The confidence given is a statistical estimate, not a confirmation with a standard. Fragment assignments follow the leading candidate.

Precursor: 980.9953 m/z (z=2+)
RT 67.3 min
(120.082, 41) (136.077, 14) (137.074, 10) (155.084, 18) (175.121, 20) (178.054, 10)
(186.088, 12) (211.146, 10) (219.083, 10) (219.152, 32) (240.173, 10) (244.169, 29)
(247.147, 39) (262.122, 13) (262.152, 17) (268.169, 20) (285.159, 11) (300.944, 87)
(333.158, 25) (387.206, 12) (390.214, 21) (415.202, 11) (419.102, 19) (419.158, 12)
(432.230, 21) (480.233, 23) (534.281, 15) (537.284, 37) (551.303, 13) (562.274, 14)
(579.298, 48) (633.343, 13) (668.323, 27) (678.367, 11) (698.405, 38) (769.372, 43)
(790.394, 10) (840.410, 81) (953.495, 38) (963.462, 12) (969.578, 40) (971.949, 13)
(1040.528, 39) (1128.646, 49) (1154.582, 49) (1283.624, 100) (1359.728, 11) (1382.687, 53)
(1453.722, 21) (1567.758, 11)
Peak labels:
1283.624	y11
840.410	y7
1382.687	y12
1154.582	y10
579.298	b5
769.372	y6
120.082	imm F
1040.528	y9
247.147	b2
953.495	y8
537.284	y4
219.152	a2
668.323	y5
333.158	internal-FNA
1453.722	y13
432.230	internal-FNAV
390.214	y3
175.121	y1
262.152	y2
562.274	b5-NH3
551.303	a5
262.122	internal-FN
186.088	internal-NA
285.159	internal-NAV
1567.758	y14
678.367	b6
Matches:
- VFFNAVENSIATMFQSR (confidence 99%)
Mods: none; Theoretical neutral mass: 1959.9513 Da; Bonds covered: 15 of 16; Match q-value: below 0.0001; Order taken from the database: V1-F2

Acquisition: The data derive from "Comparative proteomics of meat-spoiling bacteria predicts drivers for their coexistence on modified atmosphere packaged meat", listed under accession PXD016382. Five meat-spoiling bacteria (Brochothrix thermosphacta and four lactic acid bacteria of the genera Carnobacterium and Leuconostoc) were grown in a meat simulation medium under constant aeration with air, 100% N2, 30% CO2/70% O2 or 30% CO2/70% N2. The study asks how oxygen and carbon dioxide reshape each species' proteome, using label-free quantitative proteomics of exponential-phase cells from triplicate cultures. Sample details: material: bacterial cells; medium: meat simulation medium; time: exponential growth phase. The peptides come from proteins digested with trypsin. Fragmentation by HCD; spectra measured on Q Exactive HF-X.